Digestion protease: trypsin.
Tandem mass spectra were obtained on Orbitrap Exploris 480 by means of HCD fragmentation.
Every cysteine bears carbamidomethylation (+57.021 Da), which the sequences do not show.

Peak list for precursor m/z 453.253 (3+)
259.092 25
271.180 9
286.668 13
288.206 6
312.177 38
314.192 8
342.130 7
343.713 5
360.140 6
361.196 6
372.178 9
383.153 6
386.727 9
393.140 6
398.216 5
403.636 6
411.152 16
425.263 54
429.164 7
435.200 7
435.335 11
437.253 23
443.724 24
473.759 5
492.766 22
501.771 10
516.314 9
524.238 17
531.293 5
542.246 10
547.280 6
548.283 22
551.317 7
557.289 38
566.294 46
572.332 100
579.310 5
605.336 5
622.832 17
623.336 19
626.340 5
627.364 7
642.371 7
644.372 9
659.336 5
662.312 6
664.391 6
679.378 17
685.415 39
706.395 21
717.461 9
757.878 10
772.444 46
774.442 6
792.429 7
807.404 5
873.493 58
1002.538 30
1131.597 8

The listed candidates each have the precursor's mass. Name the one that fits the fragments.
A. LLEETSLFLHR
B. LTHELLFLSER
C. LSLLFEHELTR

Option A: LLEETSLFLHR.

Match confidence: very high
Matched peaks:
259.092 EE internal
286.668 y4++
312.177 y2
342.130 EET-H2O internal
360.140 EET internal
372.178 LEE internal
386.727 y6++
398.216 FLH internal
425.263 y3
437.253 y7++
492.766 y8-H2O++
501.771 y8++
557.289 y9-H2O++
566.294 y9++
572.332 y4
622.832 y10++
623.336 y10++ isotope
679.378 precursor++
685.415 y5
772.444 y6
873.493 y7
1002.538 y8